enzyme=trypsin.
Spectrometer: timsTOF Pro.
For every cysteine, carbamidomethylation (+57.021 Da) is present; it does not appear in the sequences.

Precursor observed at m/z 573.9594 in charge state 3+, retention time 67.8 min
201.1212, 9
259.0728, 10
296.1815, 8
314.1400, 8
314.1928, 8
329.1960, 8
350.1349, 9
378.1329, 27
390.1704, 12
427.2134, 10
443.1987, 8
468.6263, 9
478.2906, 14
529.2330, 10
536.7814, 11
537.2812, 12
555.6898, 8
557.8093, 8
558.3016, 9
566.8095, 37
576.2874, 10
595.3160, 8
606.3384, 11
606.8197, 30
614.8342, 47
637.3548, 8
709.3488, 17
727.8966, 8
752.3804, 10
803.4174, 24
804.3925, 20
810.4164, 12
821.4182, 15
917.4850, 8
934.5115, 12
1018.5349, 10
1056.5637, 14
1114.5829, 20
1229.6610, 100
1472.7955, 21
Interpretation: TM[Oxidation]ELPPTILDDFRR
ID confidence: fairly high, 90%
Mods: oxidation on M2; Elemental formula: C75H122N20O24S; Theoretical neutral mass: 1718.8662 Da; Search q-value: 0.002; Order not shown by the fragments: T1-E3, P6-T7, L9-D11, F12-R14
Ion assignments:
201.1212, 9 = ?
259.0728, 10 = ?
296.1815, 8 = ?
314.1400, 8 = ?
314.1928, 8 = y2-NH3
329.1960, 8 = ?
350.1349, 9 = a3
378.1329, 27 = b3
390.1704, 12 = internal M[Oxidation]EL
427.2134, 10 = ?
443.1987, 8 = ?
468.6263, 9 = ?
478.2906, 14 = y3
529.2330, 10 = ?
536.7814, 11 = ?
537.2812, 12 = ?
555.6898, 8 = ?
557.8093, 8 = y9-H2O^2+
558.3016, 9 = y9-NH3^2+
566.8095, 37 = y9^2+
576.2874, 10 = y4-NH3
595.3160, 8 = ?
606.3384, 11 = ?
606.8197, 30 = y10-NH3^2+
614.8342, 47 = ?
637.3548, 8 = internal PPTILD
709.3488, 17 = ?
727.8966, 8 = ?
752.3804, 10 = ?
803.4174, 24 = y6-H2O
804.3925, 20 = y6-NH3
810.4164, 12 = ?
821.4182, 15 = y6
917.4850, 8 = y7-NH3
934.5115, 12 = y7
1018.5349, 10 = y8-NH3
1056.5637, 14 = ?
1114.5829, 20 = ?
1229.6610, 100 = y10
1472.7955, 21 = ?